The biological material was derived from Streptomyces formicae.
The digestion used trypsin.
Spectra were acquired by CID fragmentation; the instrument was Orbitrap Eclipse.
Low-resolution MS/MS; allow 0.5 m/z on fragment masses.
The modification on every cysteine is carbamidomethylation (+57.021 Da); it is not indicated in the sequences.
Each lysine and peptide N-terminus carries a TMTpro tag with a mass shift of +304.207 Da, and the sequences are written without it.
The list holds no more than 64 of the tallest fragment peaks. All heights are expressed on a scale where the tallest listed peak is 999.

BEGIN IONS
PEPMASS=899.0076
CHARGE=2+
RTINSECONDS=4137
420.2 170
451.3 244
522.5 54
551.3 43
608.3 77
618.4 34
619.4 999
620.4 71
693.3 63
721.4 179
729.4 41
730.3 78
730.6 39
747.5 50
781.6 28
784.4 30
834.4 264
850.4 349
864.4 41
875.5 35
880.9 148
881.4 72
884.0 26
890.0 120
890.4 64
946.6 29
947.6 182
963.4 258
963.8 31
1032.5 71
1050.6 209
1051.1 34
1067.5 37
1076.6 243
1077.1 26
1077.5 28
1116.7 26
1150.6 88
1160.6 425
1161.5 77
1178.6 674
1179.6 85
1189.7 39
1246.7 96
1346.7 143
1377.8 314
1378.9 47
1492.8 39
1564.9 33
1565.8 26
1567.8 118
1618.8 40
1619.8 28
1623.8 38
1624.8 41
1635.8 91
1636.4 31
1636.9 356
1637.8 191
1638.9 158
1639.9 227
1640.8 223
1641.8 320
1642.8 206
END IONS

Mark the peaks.
y1 +K 451.3, y3 +PA 619.4, y4 +Q 747.5, y5 +S 834.4, y6 +L 947.6, y7 +E 1076.6, y8 +I 1189.7, y9 +G 1246.7, y10 +M 1377.8, b1 +D 420.2, b2 +M 551.3, b3 +G 608.3, b4 +I 721.4, b5 +E 850.4, b6 +L 963.4, b7 +S 1050.6, b8 +Q 1178.6, b10 +PA 1346.7, y4-H2O 729.4, b7-H2O 1032.5, b8-H2O 1160.6, a4 693.3, a8 1150.6, precursor-H2O(2+) 890.0, y3 isotope 620.4, b8 isotope 1179.6, y10 isotope 1378.9

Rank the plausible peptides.
  DMGIELSQPAK, probability 99%

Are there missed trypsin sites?
Zero.